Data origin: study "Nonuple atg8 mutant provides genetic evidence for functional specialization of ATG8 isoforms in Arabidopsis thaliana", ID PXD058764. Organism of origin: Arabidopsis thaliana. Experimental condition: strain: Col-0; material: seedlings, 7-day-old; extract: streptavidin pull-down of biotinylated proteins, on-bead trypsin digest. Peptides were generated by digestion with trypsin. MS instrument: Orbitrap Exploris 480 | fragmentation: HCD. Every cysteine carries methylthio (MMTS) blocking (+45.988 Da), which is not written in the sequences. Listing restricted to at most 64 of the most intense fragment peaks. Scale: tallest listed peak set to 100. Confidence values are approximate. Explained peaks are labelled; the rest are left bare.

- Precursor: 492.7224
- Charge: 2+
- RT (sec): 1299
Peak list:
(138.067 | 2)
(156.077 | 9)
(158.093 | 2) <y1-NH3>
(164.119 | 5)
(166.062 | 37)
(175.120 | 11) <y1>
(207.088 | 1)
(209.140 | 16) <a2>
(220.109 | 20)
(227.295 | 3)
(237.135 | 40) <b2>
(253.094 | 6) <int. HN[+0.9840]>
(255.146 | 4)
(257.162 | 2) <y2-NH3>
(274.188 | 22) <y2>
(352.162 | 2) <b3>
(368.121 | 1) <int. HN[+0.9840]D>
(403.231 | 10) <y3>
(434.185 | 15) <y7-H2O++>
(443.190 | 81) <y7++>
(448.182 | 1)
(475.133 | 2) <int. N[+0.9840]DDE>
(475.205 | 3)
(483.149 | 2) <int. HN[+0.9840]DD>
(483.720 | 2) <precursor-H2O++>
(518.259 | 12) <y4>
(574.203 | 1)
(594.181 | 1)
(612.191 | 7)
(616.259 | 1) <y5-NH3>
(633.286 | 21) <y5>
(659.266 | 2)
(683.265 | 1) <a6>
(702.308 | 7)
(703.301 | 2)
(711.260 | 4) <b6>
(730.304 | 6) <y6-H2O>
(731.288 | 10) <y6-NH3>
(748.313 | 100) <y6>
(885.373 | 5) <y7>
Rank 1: VHN[+0.9840]DDEVR
Confidence: confident
Calculated monoisotopic mass: 983.4308 Da; Share of listed intensity explained: 78%; Bond coverage: 7 of 7; Precursor neutral mass: 983.430 Da